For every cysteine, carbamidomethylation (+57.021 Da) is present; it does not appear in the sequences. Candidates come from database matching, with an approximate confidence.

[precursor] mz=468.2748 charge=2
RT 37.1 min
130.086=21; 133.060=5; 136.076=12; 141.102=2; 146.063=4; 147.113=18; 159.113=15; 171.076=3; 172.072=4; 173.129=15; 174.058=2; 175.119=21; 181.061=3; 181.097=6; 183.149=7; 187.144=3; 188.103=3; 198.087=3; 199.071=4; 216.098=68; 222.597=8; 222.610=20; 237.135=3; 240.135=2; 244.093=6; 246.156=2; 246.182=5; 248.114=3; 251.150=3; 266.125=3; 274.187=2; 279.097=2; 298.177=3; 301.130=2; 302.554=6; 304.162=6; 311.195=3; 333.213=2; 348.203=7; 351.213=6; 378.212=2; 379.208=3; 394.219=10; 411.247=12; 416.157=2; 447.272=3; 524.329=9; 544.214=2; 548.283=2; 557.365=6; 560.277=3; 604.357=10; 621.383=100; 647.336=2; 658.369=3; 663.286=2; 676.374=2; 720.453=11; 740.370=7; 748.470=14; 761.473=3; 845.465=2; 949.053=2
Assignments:
- 175.119: y1+
- 274.187: y2+
- 411.247: y3+
- 524.329: y4+
- 621.383: y5+
- 311.195: y5++
- 720.453: y6+
- 216.098: b2+
- 394.219: y3-NH3+
- 604.357: y5-NH3+
- 198.087: b2-H2O+
- 199.071: b2-NH3+
- 188.103: a2+
- 237.135: int(HV)
- 251.150: int(IH)
- 348.203: int(PIH)
- 447.272: int(VPIH)
Likeliest peptide: TNVPIHVR, probability 99%
Modifications: none | Chemical formula: C41H70N14O11 | Mass error: +0.2 ppm | Cleavages seen: 6 of 7 | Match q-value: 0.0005 | Protein match: Beta-D-xylosidase 1 (KK1_031084, A0A151RXL7) | Position in protein: 48-55 | Order taken from the database: T1-N2

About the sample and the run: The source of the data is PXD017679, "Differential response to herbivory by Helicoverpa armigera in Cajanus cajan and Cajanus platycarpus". Sample: Cajanus cajan. Conditions of this sample: material: leaf. Digestion was done with trypsin. Instrument = Q Exactive HF.